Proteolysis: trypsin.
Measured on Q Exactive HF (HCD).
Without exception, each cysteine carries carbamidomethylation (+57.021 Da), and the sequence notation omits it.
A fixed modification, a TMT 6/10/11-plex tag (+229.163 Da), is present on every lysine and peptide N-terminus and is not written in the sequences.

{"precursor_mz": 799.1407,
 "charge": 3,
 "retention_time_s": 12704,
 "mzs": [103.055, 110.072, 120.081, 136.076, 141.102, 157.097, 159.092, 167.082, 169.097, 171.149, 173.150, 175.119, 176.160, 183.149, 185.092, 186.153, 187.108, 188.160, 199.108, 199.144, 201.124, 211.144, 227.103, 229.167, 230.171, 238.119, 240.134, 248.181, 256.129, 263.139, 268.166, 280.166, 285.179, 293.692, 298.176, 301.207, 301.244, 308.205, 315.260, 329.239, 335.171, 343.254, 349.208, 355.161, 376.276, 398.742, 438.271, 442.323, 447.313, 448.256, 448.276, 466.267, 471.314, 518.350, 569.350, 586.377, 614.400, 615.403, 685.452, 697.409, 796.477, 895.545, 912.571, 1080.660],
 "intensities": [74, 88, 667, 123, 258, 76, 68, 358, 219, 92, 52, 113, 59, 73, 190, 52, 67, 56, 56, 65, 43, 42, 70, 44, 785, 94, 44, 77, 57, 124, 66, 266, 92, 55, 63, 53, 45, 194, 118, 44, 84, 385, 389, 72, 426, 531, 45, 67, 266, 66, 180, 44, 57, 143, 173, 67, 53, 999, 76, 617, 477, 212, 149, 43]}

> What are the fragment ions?
376.276 [y1+ +K], 447.313 [y2+ +A], 518.350 [y3+ +A], 615.403 [y4+ +P], 308.205 [y4++], 912.571 [y7+ +PSL], 1080.660 [y9+ +PA], 343.254 [b1+ +L], 569.350 [b3+ +PE], 697.409 [b4+ +Q], 796.477 [b5+ +V], 895.545 [b6+ +V], 448.276 [y7-NH3++], 315.260 [a1+], 141.102 [internal-PA-CO], 157.097 [internal-PS-CO], 167.082 [internal-PS-H2O], 169.097 [internal-PA], 171.149 [internal-VV-CO], 183.149 [internal-LP-CO], 185.092 [internal-PS], 187.108 [internal-VS], 199.108 [internal-PE-CO], 199.144 [internal-VV], 201.124 [internal-SL], 211.144 [internal-LP], 227.103 [internal-PE], 238.119 [internal-APS-H2O], 240.134 [internal-PAA], 256.129 [internal-APS], 280.166 [internal-PSL-H2O], 298.176 [internal-PSL], 355.161 [internal-PEQ], 466.267 [internal-PAPSL], 120.081 [imm F], 230.171 [cleaved tag]

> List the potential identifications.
{"LPEQVVVSSFPAPSLPAAK": 0.99}

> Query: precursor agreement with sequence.
Calculation gives m/z 799.1382, hence an error of +3.1 ppm.

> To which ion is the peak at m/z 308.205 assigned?
mz=308.205; ion=y4++; description=the last 4 residues (PAAK), charge 2+